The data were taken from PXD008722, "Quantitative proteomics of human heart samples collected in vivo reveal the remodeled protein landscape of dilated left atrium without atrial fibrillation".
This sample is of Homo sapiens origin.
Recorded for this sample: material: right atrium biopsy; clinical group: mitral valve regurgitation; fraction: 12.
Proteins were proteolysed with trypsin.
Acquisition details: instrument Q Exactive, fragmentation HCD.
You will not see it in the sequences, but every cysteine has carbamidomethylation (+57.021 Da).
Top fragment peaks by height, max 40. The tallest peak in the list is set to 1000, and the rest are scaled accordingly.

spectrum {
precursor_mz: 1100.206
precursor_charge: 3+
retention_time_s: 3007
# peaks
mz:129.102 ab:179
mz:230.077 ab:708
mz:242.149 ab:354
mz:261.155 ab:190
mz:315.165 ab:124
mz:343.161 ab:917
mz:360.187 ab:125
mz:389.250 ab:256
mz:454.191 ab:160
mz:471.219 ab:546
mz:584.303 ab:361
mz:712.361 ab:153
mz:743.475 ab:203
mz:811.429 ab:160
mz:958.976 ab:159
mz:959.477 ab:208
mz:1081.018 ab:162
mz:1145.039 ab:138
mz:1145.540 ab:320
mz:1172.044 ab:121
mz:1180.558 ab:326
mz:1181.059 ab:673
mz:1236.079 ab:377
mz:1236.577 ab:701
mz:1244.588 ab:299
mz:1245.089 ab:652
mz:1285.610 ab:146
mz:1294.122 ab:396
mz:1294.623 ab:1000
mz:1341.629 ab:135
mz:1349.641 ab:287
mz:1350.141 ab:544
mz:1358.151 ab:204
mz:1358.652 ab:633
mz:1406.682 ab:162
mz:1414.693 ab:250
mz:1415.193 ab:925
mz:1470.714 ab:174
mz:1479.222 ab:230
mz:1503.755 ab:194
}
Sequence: NDLQLQVQAEQDNLADAEERCDQLIKNK [0.90]
Mods: only the fixed ones; Chemical formula: C135H224N42O52S; Calculated monoisotopic mass: 3297.5895 Da; Share of listed intensity explained: 86%; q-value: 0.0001; From protein: Myosin-7 (MYH7, P12883); Position in protein: 885-912; Organism: Homo sapiens
Peak annotations: 129.102 = y1-H2O, 230.077 = b2, 242.149 = internal LQ, 261.155 = y2, 315.165 = a3, 343.161 = b3, 389.250 = y3, 454.191 = b4-NH3, 471.219 = b4, 584.303 = b5, 712.361 = b6, 743.475 = y6, 811.429 = b7, 958.976 = y16^2, 959.477 = y16^2+i, 1145.039 = y19^2, 1145.540 = y19^2+i, 1172.044 = y20-NH3^2, 1180.558 = y20^2, 1181.059 = y20^2+i, 1236.079 = y21-NH3^2, 1236.577 = y21-NH3^2+i, 1244.588 = y21^2, 1245.089 = y21^2+i, 1285.610 = y22-NH3^2, 1294.122 = y22^2, 1294.623 = y22^2+i, 1349.641 = y23-NH3^2, 1350.141 = y23-NH3^2+i, 1358.151 = y23^2, 1358.652 = y23^2+i, 1414.693 = y24^2, 1503.755 = y12